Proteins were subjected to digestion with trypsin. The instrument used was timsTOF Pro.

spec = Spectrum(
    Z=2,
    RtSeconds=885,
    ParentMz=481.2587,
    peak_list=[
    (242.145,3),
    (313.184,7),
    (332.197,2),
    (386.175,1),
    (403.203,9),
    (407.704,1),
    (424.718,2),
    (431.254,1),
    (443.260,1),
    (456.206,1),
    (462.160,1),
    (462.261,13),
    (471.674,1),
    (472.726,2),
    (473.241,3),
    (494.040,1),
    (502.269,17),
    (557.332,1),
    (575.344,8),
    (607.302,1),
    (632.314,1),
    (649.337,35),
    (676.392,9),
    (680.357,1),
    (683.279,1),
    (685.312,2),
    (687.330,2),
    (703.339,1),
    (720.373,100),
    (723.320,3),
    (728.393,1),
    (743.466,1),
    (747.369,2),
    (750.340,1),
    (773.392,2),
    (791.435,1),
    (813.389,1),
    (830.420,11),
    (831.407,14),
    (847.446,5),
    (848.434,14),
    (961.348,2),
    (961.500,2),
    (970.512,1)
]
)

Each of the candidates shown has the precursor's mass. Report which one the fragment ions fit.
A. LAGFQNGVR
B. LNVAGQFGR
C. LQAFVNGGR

C. In terms of matched b and y ions, the counts are 3 for A, 2 for B and 7 for C.

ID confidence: near certain, 99%
Annotation: y4 403.203; y5 502.269; y6 649.337; y7 720.373; y8 848.434; y8²⁺ 424.718; b2 242.145; b3 313.184; y4-NH3 386.175; y6-NH3 632.314; y7-NH3 703.339; y8-NH3 831.407